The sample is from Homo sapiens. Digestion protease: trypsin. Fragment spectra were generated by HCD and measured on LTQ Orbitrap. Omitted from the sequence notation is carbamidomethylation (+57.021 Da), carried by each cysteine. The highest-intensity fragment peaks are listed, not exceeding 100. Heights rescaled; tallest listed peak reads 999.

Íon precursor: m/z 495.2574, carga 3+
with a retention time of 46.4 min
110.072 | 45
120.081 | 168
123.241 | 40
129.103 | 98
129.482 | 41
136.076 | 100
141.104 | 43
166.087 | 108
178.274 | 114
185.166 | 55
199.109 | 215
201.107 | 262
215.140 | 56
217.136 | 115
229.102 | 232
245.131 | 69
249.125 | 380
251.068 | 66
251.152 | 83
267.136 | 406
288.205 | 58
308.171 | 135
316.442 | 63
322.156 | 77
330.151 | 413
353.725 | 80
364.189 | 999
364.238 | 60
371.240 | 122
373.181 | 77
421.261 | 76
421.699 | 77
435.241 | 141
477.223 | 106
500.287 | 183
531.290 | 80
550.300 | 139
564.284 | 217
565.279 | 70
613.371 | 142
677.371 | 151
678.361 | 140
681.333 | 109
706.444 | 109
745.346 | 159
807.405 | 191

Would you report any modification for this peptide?
Yes, it is modified: oxidation on M11.

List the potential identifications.
- IHGLEQELELM(+15.99)R - 99%

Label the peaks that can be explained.
* 110.072 = Imm-H
* 251.152 = b(2)
* 308.171 = b(3)
* 322.156 = y(2)
* 371.240 = y(3)-CH4SO
* 421.261 = b(4)
* 435.241 = y(3)
* 500.287 = y(4)-CH4SO
* 550.300 = b(5)
* 564.284 = y(4)
* 613.371 = y(5)-CH4SO
* 677.371 = y(5)
* 678.361 = b(6)
* 807.405 = b(7)

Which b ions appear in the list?
b2, b3, b4, b5, b6 and b7.

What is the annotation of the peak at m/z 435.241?
Ion: y(3). m/z: 435.241. Corresponds to the last 3 residues (LMR), charge 1+.

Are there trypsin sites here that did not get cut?
It has none.

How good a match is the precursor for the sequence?
Theoretical m/z = 495.2573, thus error = +0.2 ppm.